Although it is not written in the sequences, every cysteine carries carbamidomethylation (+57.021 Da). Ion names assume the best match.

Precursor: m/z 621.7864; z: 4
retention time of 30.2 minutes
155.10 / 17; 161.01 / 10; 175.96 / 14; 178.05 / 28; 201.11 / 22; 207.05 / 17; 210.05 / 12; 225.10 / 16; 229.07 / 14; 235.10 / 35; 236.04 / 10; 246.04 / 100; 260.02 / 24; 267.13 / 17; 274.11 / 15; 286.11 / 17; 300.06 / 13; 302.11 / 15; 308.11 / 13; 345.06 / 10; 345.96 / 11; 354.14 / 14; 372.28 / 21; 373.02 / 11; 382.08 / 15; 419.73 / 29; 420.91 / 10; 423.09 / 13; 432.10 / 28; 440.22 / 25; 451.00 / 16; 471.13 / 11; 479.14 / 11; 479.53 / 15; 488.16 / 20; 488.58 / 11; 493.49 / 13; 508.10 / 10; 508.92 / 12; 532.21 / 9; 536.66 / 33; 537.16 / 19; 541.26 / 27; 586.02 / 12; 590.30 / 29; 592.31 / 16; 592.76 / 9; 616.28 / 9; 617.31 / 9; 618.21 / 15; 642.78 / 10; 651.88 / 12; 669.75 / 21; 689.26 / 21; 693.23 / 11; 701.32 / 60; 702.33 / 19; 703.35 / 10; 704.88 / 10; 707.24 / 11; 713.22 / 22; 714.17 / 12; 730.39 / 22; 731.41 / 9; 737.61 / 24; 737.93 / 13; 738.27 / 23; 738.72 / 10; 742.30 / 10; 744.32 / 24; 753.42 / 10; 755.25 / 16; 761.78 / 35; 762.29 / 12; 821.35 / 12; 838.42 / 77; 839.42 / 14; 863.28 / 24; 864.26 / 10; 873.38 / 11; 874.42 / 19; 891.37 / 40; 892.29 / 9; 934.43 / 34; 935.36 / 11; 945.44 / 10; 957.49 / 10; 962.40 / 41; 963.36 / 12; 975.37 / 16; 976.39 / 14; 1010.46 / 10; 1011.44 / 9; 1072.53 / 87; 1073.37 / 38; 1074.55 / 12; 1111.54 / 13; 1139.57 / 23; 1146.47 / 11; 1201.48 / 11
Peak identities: 440.22 y4, 541.26 y5 +T, 701.32 y6 +C, 838.42 y7 +H, 975.37 y8 +H, 1072.53 y9 +P, 536.66 y9++, 1201.48 y10 +E, 669.75 y11++ +H, 713.22 y12++ +S, 761.78 y13++ +P, 274.11 b2 +CI, 590.30 b4 +CR, 744.32 b6 +PG, 891.37 b7 +F, 962.40 b8 +A, 1146.47 b10 +PS, 755.25 b13++ +HEP, 821.35 y7-NH3, 873.38 b7-H2O, 246.04 a2, 934.43 a8, 702.33 y6 iso1, 839.42 y7 iso1, 892.29 b7 iso1, 963.36 b8 iso1, 1073.37 y9 iso1
Best hit: CICRPGFAPSHEPHHCTPARP
Conf.: 99%
Mass error: +0.3 ppm
Share of listed intensity explained: 44%
Bonds covered: 14 of 20
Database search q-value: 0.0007
Order taken from the database: C1-I2, C3-R4, P5-G6, P18-P21

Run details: The digestion used trypsin. Dissociation method: HCD. Fragment masses are of low resolution, good to about 0.5 m/z.